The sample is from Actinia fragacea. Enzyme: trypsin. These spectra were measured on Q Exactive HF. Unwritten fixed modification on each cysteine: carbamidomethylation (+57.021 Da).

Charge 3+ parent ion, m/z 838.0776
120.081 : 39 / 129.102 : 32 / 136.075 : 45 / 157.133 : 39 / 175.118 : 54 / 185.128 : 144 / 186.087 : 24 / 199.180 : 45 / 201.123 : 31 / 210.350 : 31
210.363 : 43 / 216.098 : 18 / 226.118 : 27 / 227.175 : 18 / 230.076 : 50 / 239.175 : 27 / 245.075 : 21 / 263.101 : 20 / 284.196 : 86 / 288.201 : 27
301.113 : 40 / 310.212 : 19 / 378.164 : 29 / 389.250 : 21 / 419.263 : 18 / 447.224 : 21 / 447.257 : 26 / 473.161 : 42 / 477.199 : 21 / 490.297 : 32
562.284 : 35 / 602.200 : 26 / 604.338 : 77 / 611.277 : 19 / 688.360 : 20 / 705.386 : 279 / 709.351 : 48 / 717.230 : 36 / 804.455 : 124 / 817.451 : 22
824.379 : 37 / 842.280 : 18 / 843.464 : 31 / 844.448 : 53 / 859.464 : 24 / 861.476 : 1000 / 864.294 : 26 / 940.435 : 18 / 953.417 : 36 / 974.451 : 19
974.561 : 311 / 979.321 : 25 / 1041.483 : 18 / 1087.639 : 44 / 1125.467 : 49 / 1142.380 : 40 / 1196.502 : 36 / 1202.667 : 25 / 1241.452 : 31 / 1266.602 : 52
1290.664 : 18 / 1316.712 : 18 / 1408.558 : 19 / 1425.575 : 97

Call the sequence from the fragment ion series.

The precursor sits at m/z 838.0776 with charge 3+, so the neutral mass is 2511.211 Da.

y fragments, read from the C-terminus, starting with one water and one proton (19.018):
y1 175.118: +156.100 = R
y2 288.201: +113.083 = L/I
y3 389.250: +101.049 = T
y4 490.297: +101.047 = T
y5 604.338: +114.041 = N
y6 705.386: +101.048 = T
y7 804.455: +99.069 = V
y8 861.476: +57.021 = G
y9 974.561: +113.085 = L/I
y10 1087.639: +113.078 = L/I
y11 1202.667: +115.028 = D
y12 1316.712: +114.045 = N
Remaining mass between the last y ion and MH+: 1195.51 = a gap (residues unknown)

Take a proton (1.007) as the start and read the b series from the N-terminus:
b2 185.128: +184.121 = maybe A + L/I; order not shown
b3 284.196: +99.068 = V
b4 447.257: +163.061 = Y
b5 562.284: +115.027 = D
b6 709.351: +147.067 = F
b7 824.379: +115.028 = D
b8 953.417: +129.038 = E
b10 1125.467: +172.050 = maybe D + G; order not shown
b11 1196.502: +71.035 = A
b13 1425.575: +229.073 = maybe D + N; order not shown

The steps fix (184.121 Da)VYDFDE(172.050 Da)ANDLLGVTNTTLR, where a mass stands for residues that they leave open. Mass does not tell L from I, so L stands for either.

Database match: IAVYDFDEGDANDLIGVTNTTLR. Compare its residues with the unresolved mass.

184.121: IA, 184.121 by calculation
172.050: GD, 172.048 by calculation
The whole peptide comes to 2511.213 Da, against 2511.211 measured.

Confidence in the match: 0.99
Fragment annotation: 120.081 -> imm(F), 136.075 -> imm(Y), 157.133 -> a2, 175.118 -> y1, 185.128 -> b2, 186.087 -> AN internal, 199.180 -> LI-CO internal, 201.123 -> VT internal, 216.098 -> TN internal, 227.175 -> LI internal, 230.076 -> ND internal, 245.075 -> DE internal, 263.101 -> DF internal, 284.196 -> b3, 288.201 -> y2, 301.113 -> DAN internal, 378.164 -> VYD internal, 389.250 -> y3, 419.263 -> a4, 447.257 -> b4, 490.297 -> y4, 562.284 -> b5, 604.338 -> y5, 688.360 -> y6-NH3, 705.386 -> y6, 709.351 -> b6, 804.455 -> y7, 824.379 -> b7, 843.464 -> y8-H2O, 844.448 -> y8-NH3, 861.476 -> y8, 953.417 -> b8, 974.561 -> y9, 1087.639 -> y10, 1125.467 -> b10, 1196.502 -> b11, 1202.667 -> y11, 1316.712 -> y12, 1408.558 -> b13-NH3, 1425.575 -> b13